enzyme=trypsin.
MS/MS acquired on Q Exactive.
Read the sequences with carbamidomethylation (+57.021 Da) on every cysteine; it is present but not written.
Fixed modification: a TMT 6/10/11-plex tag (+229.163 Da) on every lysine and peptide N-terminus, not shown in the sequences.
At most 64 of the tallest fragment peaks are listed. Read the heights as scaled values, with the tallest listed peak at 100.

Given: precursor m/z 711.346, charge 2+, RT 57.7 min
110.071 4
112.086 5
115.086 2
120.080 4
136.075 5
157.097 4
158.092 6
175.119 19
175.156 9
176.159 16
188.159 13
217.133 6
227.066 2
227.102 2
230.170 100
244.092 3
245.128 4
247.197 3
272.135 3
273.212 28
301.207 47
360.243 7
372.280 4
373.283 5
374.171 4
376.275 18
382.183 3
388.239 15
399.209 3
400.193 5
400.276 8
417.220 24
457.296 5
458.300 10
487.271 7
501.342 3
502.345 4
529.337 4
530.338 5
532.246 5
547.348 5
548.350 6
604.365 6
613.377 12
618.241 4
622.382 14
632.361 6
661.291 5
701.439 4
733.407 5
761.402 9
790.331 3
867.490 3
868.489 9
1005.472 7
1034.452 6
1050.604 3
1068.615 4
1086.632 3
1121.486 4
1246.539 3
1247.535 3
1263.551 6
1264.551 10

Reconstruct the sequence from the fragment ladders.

Neutral precursor mass: 1420.677 Da, from m/z 711.346 at charge 2+.

y ladder as read from the C-terminus, with water plus a proton (19.018) as the base:
y1 175.119: +156.101 = R
y3 417.220: +242.101 = a gap consistent with N + Q
y4 532.246: +115.026 = D
y5 661.291: +129.045 = E
y6 790.331: +129.040 = E
y8 1034.452: +244.121 = a gap consistent with F + P, or L/I + M
y9 1121.486: +87.034 = S
Gap between the last y ion and the whole peptide (MH+): 300.20 = A with the terminal +229.16

b series, read from the N-terminus, beginning at a proton (1.007):
b1 301.207: +300.200 = A with the terminal +229.16
b2 388.239: +87.032 = S
b4 632.361: +244.122 = a gap consistent with F + P, or L/I + M
b5 761.402: +129.041 = E
b7 1005.472: +244.070 = a gap consistent with D + E, or M(+15.99) + P
The last b ion falls 398.20 short of MH+ minus water, which corresponds to residues not identified by this step

Sequence with mass gaps: AS<244.122>EED<242.101>R.

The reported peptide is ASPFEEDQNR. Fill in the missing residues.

244.122 = PF (calculated 244.121)
242.101 = QN (calculated 242.102)
Total: 1420.679 Da calculated, 1420.677 Da from the precursor.

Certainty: firm
Ions assigned: 230.17 intact tag, 301.21 b1, 273.21 a1, 417.22 y3, 175.12 y1, 388.24 b2, 761.40 b5, 360.24 a2, 1005.47 b7, 158.09 y1-NH3, 1034.45 y8, 604.37 a4, 632.36 b4, 532.25 y4, 457.30 a3, 400.19 y3-NH3, 733.41 a5, 661.29 y5, 112.09 immonium R-NH3, 374.17 int PFE, 120.08 immonium F, 618.24 int PFEED, 1121.49 y9, 272.14 y2-NH3, 399.21 y3-H2O, 790.33 y6